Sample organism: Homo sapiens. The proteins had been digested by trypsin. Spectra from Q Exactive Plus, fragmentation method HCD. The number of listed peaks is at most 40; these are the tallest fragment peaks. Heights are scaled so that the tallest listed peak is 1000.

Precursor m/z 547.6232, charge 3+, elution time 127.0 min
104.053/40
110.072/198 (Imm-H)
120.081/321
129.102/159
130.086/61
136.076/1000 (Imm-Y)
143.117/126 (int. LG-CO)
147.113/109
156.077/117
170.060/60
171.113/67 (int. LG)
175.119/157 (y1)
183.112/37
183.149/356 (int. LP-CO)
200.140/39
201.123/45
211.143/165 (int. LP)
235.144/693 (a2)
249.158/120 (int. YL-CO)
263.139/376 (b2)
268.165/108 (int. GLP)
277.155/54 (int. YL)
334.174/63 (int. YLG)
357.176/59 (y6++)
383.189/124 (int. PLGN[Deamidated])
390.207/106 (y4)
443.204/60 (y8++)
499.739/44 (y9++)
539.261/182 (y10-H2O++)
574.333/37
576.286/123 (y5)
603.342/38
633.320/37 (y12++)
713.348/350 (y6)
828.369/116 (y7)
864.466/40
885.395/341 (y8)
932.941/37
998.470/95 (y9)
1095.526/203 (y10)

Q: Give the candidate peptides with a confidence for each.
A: VYLGLPLGN[Deamidated]HWSGAR
Match confidence: almost certain
Not ruled out: none found

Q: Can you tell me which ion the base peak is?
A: The ion at m/z 136.076 is Imm-Y, corresponding to the immonium ion of tyrosine.

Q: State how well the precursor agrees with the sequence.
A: From the calculated m/z, 547.6230, an error of +0.4 ppm follows.

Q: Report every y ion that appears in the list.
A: y1, y4, y5, y6, y7, y8, y9, y10 and y12.